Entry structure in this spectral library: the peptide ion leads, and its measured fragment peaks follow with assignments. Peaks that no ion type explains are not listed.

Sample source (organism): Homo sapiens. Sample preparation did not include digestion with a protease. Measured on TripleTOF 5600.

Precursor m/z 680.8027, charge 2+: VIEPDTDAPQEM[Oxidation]
166.053	449	y1+
185.163	442	a2+
213.085	500	int PD
213.157	433	b2+
226.117	356	int PQ
277.084	662	y2-H2O+
295.095	441	y2+
314.133	247	int PDT
342.203	239	b3+
355.159	210	int PQE
406.129	127	y3-NH3+
429.154	241	int PDTD
500.198	257	int PDTDA
502.198	181	y4-H2O+
520.212	999	y4+
591.237	121	y5+
770.348	119	b7+
841.397	291	b8+
1019.404	314	y9+
1066.502	171	b10+
Posterior probability: 0.99

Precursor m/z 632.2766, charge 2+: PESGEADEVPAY
136.074	71	imm Y
141.103	102	int PA-CO
169.096	72	int PA
227.106	172	b2+
314.128	119	b3+
350.172	999	y3+
500.203	193	b5+
571.247	141	b6+
668.260	147	b7-H2O+
686.269	207	b7+
797.278	92	b8-H2O+
815.322	251	b8+
886.396	141	a9+
914.388	618	b9+
1082.513	102	b11+
Posterior probability: 0.99